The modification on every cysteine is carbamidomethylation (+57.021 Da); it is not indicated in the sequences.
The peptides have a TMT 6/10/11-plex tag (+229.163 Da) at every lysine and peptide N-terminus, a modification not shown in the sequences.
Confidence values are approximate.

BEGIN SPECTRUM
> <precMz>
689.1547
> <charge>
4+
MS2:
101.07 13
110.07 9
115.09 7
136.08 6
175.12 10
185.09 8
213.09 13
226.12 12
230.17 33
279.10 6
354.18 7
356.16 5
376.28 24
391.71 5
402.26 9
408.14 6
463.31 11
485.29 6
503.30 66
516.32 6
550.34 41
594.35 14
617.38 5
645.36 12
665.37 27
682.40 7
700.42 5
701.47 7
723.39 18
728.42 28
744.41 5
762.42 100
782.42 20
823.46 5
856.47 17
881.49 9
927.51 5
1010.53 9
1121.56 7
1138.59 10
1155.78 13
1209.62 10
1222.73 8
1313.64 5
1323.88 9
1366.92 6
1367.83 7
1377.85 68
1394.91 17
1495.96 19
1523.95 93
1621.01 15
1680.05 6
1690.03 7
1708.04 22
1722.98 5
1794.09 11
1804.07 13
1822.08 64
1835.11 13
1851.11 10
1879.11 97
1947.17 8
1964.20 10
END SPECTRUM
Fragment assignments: 185.09 -> int PS; 213.09 -> int PD; 230.17 -> whole tag; 356.16 -> int PSNG; 376.28 -> y1; 463.31 -> y2; 550.34 -> y3; 665.37 -> y4; 701.47 -> b2; 744.41 -> y5-H2O; 762.42 -> y5; 1155.78 -> b4; 1323.88 -> b6; 1366.92 -> a7; 1394.91 -> b7; 1495.96 -> a8; 1523.95 -> b8; 1621.01 -> b9; 1680.05 -> a10; 1690.03 -> b10-H2O; 1708.04 -> b10; 1794.09 -> a11; 1804.07 -> b11-H2O; 1822.08 -> b11; 1851.11 -> a12; 1879.11 -> b12
Candidate: NKPKPAAEPSNGIPDSSK
Conf.: 99%
Modified residues: only the fixed ones
Precursor mass error: +0.1 ppm
From protein: Spermatogenesis-associated serine-rich protein 2 (SPATS2, Q86XZ4)
Location: 94-111
Protein's organism: Homo sapiens
Residues whose order the peaks leave open: N1-K2, P3-K4, P5-A6

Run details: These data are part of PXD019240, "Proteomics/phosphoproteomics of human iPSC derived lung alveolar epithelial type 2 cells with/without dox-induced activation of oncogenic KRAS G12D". The sample was sourced from Homo sapiens. Sample details: strain: iPSC line with NKX2-1 GFP and SFTPC tdTomato reporters; material: iPSC-derived alveolar epithelial type 2 cells; genotype: doxycycline-inducible KRAS G12D in AAVS1; extract: whole proteome; tmt mix: doxycycline vs vehicle. The digest was prepared with trypsin. Spectrometer: Q Exactive HF-X. The peak lists were processed by MaxQuant, which moves fragments of known charge to their 1+ m/z.